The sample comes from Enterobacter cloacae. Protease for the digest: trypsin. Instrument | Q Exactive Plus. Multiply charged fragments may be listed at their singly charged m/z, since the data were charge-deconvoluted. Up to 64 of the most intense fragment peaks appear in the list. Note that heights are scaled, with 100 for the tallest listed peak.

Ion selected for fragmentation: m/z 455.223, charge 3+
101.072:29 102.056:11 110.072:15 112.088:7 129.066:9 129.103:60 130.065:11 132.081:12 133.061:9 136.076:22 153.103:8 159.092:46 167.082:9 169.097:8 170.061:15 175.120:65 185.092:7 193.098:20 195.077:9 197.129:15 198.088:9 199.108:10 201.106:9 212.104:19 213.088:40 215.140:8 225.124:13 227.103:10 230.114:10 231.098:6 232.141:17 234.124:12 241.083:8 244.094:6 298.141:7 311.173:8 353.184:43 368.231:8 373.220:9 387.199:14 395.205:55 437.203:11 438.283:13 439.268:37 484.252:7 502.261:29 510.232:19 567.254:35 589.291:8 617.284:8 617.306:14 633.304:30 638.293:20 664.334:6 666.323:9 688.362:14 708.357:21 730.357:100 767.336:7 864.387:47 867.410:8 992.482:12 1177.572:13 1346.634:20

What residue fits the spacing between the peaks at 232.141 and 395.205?
Spacing 163.064 -> tyrosine (Y), residue mass 163.063.

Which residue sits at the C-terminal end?
The residue is arginine (R).

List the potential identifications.
* EELKPEAGDYGR | 0.99

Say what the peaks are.
102.06 = a1, 112.09 = imm(R-NH3), 136.08 = imm(Y), 175.12 = y1, 231.10 = a2, 232.14 = y2, 241.08 = b2-H2O, 244.09 = int(AGD), 298.14 = int(PEA), 395.21 = y3, 510.23 = y4, 567.25 = y5, 638.29 = y6, 708.36 = b6-H2O, 767.34 = y7, 864.39 = y8, 992.48 = y9

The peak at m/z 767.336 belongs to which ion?
m/z 767.336: y7, the last 7 residues (EAGDYGR), charge 1+.

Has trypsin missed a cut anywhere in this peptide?
No, none.